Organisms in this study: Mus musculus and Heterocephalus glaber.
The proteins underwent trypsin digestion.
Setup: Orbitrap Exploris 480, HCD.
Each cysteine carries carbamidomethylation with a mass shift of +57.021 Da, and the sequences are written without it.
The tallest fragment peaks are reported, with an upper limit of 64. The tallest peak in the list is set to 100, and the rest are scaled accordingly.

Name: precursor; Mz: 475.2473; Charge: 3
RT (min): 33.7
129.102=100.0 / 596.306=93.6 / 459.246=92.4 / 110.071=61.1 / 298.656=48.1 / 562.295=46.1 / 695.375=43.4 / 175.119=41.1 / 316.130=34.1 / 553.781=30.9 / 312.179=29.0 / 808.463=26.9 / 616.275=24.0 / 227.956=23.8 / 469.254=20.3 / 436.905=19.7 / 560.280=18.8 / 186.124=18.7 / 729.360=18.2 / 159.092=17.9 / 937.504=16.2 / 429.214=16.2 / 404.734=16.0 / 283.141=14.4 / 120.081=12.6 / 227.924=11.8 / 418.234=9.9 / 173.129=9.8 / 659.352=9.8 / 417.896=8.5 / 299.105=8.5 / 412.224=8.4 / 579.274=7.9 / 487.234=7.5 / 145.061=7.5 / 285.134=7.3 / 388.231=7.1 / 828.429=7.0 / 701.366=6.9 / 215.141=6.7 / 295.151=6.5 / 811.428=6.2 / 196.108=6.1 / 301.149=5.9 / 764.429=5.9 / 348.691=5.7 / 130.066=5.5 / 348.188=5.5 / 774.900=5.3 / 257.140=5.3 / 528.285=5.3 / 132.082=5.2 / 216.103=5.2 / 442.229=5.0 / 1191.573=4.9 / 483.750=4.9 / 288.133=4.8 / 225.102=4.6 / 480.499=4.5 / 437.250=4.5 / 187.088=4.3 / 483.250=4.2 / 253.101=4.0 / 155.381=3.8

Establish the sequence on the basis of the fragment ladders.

Precursor m/z 475.2473, charge 3+, neutral mass 1422.720 Da.

Beginning at water plus a proton (19.018), read the y ions from the C-terminus:
y1 175.119: +156.101 = R
y2 312.179: +137.060 = H
y3 459.246: +147.067 = F
y4 596.306: +137.060 = H
y5 695.375: +99.069 = V
y6 808.463: +113.088 = L/I
y7 937.504: +129.041 = a mass that would fit E
Final y -> MH+: 486.22 = a gap (residues unknown)

Series: b; read from: N-terminus; start: a proton (1.007):
b? 301.149: +300.142 = maybe H + Y, or N + W; order not shown
b? 487.234: +186.085 = W
b? 616.275: +129.041 = a mass that would fit E
b? 729.360: +113.085 = L/I
b? 828.429: +99.069 = V

The steps fix [300.142 Da]W[129.041 Da]LVHFHR, where a mass stands for residues that they leave open. I and L are not distinguished.

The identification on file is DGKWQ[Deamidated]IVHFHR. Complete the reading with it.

Gap 300.142 -> DGK (300.143)
Gap 129.041 -> Q[Deamidated] (129.043)
Calculated mass 1422.716 Da; observed 1422.720 Da.

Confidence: very high
Annotation:
imm(H): 110.071
imm(F): 120.081
a2: 145.061
imm(W): 159.092
y1: 175.119
internal GK: 186.124
internal HF-CO: 257.140
b3-H2O: 283.141
internal HF: 285.134
internal WQ[Deamidated]-CO: 288.133
y2-NH3: 295.151
y4²⁺: 298.656
b3: 301.149
y2: 312.179
internal WQ[Deamidated]: 316.130
y5²⁺: 348.188
y6²⁺: 404.734
y9³⁺: 417.896
y9³⁺ iso1: 418.234
internal WQ[Deamidated]I: 429.214
y10³⁺: 436.905
y3: 459.246
y7²⁺: 469.254
b8²⁺: 483.250
b8²⁺ iso1: 483.750
b4: 487.234
internal WQ[Deamidated]IV: 528.285
y8-NH3²⁺: 553.781
y8²⁺: 562.295
y4-NH3: 579.274
y4: 596.306
b5: 616.275
y5: 695.375
a6: 701.366
b6: 729.360
y6: 808.463
b7: 828.429
y7: 937.504